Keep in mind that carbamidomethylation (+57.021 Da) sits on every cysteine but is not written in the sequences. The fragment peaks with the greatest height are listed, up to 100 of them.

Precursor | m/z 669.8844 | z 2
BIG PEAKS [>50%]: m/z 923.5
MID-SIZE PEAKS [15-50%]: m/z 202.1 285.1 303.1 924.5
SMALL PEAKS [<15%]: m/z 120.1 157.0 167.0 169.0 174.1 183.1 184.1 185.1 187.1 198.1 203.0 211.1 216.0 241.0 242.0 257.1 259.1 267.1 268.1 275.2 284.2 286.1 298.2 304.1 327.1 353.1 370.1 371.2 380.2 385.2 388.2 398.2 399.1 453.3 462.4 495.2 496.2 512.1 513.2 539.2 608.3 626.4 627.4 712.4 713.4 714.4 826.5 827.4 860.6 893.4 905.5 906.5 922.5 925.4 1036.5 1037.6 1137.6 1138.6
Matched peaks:
298.2 → y2 +IR[Label:13C(6)15N(4)]
385.2 → y3 +S
923.5 → y8
462.4 → y8++
1036.5 → y9 +L
202.1 → b2 +SN
303.1 → b3 +T
905.5 → y8-H2O
285.1 → b3-H2O
398.2 → b4-H2O
275.2 → a3
713.4 → y6 or b7
924.5 → y8 isotope
1037.6 → y9 isotope
Best hit: SNTLPISLQSIR[Label:13C(6)15N(4)]
Est. probability: 99%
Modified residues: a heavy SILAC label on R12 | Chemical formula: C51[13C]6H101N13[15N]4O19 | Theoretical neutral mass: 1337.7542 Da | Mass error: +0.0 ppm | Intensity explained: 68% | Backbone bonds with an ion: 5 of 11 | Order not shown by the fragments: S1-N2, P5-Q9, I11-R12

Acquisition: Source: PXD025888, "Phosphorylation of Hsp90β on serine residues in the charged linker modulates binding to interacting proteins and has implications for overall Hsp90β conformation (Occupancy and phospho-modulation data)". The biological material was derived from Homo sapiens. The data come from Orbitrap Fusion. Fragment masses are of low resolution, good to about 0.5 m/z.